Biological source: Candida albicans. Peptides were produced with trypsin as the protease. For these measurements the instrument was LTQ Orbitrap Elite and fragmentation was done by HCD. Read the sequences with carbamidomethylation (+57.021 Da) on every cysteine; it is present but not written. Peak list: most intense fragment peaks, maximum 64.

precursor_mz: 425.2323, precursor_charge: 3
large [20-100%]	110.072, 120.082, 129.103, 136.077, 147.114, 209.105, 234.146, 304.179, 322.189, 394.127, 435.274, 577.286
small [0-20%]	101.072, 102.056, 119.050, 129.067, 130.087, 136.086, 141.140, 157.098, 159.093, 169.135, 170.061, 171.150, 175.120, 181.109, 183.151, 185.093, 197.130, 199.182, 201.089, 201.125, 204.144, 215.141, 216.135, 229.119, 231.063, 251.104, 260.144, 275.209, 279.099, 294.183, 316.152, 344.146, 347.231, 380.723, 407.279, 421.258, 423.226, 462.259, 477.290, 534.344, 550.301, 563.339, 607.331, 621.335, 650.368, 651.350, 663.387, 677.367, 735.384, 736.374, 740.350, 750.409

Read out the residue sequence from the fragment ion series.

Precursor: m/z 425.2323; charge: 3+; neutral mass: 1272.675 Da.

y ladder, starting at 19.018 for water plus a proton, read from the C-terminus:
y1 147.114: +128.096 = K
y2 234.146: +87.032 = S
y3 347.231: +113.085 = L/I
y4 462.259: +115.028 = D
y5 577.286: +115.027 = D
y6 740.350: +163.064 = Y
MH+ exceeds the last y ion by 533.33, corresponding to residues left unassigned

b series, N-terminal end first, starting from the mass of a proton (1.007):
b2 209.105: +208.098 = maybe A + H; order not shown
b3 322.189: +113.084 = L/I
b4 435.274: +113.085 = L/I
b5 534.344: +99.070 = V

Reading, N- to C-terminus: [gap 208.098]LLVYDDLSK (unresolved stretches are given as masses). L is written for L/I.

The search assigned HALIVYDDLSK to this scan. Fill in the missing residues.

HA accounts for the 208.098 gap (calc. 208.096).
The whole peptide comes to 1272.671 Da, against 1272.675 measured.

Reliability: 0.99
Marked peaks: immonium H = 110.07, y1-H2O+ = 129.10, y1-NH3+ = 130.09, immonium Y = 136.08, y1+ = 147.11, a2+ = 181.11, internal-LS = 201.13, b2+ = 209.11, y2-H2O+ = 216.14, internal-DL = 229.12, internal-DD = 231.06, y2+ = 234.15, internal-YD-CO = 251.10, internal-YD = 279.10, b3-H2O+ = 304.18, internal-DLS = 316.15, b3+ = 322.19, internal-DDL = 344.15, y3+ = 347.23, internal-YDD = 394.13, a4+ = 407.28, b4+ = 435.27, y4+ = 462.26, b5+ = 534.34, y5+ = 577.29, y6+ = 740.35